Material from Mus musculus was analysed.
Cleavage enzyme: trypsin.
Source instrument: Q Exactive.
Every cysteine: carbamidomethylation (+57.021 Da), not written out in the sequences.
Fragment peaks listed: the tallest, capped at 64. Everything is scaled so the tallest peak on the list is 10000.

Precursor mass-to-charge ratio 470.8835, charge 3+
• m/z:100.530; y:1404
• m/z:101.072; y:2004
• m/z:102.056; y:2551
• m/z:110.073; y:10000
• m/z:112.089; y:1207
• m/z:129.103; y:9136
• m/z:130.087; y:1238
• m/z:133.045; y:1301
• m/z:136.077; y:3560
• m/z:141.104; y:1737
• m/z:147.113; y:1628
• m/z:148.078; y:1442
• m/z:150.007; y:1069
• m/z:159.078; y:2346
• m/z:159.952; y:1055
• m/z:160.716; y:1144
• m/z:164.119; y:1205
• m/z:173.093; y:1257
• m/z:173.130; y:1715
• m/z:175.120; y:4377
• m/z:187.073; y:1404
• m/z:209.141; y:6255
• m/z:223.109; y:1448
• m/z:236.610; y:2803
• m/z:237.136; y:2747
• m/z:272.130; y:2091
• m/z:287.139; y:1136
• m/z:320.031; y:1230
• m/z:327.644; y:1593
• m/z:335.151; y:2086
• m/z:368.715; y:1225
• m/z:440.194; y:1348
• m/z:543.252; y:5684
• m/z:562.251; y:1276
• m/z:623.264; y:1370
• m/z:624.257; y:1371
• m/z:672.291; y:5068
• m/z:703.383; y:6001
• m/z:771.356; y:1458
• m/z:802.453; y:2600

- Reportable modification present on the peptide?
  No, none.

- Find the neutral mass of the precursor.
  First m/z − 1.00728, then × 3: 1409.629 Da.

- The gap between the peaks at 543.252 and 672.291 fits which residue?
  The residue mass of glutamate (E) is 129.043, which matches the gap of 129.039.

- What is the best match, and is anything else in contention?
  1. KCSYTVEAHCR, probability 99%

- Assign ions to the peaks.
  110.07 -> H immonium; 543.25 -> y4; 672.29 -> y5; 175.12 -> y1; 136.08 -> Y immonium; 236.61 -> y3 2+; 102.06 -> E immonium; 272.13 -> y4 2+; 335.15 -> y2; 327.64 -> y5-H2O 2+; 771.36 -> y6; 623.26 -> b5-NH3; 133.05 -> C(cam) immonium; 112.09 -> R-NH3 immonium

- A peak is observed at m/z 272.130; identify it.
  Identity of m/z 272.130: y4 2+ - the last 4 residues (AHCR), charge 2+.

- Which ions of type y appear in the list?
  y1, y2, y3, y4, y5 and y6.